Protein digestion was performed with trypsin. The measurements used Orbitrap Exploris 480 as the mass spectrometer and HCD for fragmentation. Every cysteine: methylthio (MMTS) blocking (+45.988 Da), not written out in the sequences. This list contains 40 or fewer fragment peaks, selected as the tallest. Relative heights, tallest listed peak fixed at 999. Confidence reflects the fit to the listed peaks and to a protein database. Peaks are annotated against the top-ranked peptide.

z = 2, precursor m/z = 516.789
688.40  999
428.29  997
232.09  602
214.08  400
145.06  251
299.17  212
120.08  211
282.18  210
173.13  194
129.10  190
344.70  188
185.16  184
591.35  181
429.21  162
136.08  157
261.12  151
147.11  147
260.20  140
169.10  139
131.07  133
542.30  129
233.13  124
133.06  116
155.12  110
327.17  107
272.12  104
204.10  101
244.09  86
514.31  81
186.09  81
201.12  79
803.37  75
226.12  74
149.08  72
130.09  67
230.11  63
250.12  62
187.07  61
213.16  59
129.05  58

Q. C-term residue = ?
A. Lysine (K)

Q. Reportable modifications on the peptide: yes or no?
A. No, nothing to report.

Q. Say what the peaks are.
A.
147.11: y1
260.20: y2
428.29: y4
591.35: y5
688.40: y6
344.70: y6++
145.06: b2
232.09: b3
129.10: y1-H2O
130.09: y1-NH3
214.08: b3-H2O
327.17: b4-H2O
204.10: a3
169.10: int. PA
173.13: int. SL-CO
201.12: int. SL
233.13: int. PY-CO
261.12: int. PY
282.18: int. PAL
429.21: int. PYPA
542.30: int. PYPAL
136.08: Imm-Y

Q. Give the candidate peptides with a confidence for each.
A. SGSLPYPALK (confident, 99%)